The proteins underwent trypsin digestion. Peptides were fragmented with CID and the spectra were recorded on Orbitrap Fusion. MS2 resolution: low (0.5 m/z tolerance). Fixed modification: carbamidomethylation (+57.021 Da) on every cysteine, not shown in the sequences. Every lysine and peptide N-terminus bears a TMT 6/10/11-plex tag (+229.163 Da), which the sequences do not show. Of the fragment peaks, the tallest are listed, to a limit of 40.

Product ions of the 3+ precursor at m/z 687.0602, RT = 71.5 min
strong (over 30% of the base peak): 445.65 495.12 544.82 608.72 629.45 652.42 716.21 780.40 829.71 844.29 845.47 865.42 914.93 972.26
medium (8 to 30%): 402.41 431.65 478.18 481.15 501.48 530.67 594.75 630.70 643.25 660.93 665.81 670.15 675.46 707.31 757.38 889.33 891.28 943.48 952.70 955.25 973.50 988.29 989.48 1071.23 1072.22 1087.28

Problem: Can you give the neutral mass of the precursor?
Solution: The calculation (m/z − 1.00728) × 3 returns 2058.159 Da.

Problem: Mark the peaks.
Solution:
ion	m/z
y4	402.41
y5	501.48
y6	629.45
y7	757.38
y8	844.29
y9	972.26
b5	889.33
b5^2+	445.65
b6^2+	495.12
b7^2+	544.82
b8^2+	608.72
b10^2+	716.21
b11^2+	780.40
b12^2+	829.71
b13^2+	865.42
b14^2+	914.93
b15^2+	943.48
y8 isotope	845.47

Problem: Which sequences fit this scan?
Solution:
1) RFVQEVVQSQQVAVGR 99%

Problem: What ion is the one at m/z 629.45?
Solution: m/z 629.45 = y6; the last 6 residues (QVAVGR), charge 1+.